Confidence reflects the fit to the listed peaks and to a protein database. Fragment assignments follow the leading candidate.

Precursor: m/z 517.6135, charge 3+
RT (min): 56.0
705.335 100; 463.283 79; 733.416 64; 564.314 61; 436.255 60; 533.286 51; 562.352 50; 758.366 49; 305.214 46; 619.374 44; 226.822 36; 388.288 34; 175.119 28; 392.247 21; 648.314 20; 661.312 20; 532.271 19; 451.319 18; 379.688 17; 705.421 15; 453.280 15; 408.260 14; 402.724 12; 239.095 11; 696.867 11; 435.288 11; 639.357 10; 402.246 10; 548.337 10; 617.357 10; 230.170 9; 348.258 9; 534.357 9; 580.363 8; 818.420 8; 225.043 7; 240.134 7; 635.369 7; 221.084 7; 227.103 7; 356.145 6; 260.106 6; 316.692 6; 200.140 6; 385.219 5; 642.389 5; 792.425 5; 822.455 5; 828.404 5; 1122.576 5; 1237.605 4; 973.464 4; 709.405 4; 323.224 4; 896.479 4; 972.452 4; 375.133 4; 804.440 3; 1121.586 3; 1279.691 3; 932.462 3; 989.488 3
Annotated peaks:
y6: 705.335
b2: 463.283
b5: 733.416
y4: 533.286
b3: 562.352
whole tag: 305.214
b4: 619.374
y1: 175.119
b1: 392.247
y5: 648.314
a5: 705.421
a2: 435.288
y3: 402.246
a3: 534.357
y7: 818.420
int(MQ): 260.106
y3-NH3: 385.219
y9-NH3 13C: 973.464
y9-NH3: 972.452
int(DMQ): 375.133
y8: 932.462
y9: 989.488
Matches:
1) (tmtpro)-SAVGNIGDMQVR (confidence 0.99)
Theoretical neutral mass: 1549.8207 Da; Explained intensity: 52%; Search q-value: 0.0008; Precursor neutral mass: 1549.819 Da; Stretches of unproven order: Q10-V11

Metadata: Organism: Bdellovibrio bacteriovorus HD100. Recorded for this sample: strain: HD100 and K-12 MG1655; material: cell pellet; genotype: wild type; medium: Ca/HEPES buffer. The digest was prepared with trypsin. Instrument = Orbitrap Fusion Lumos.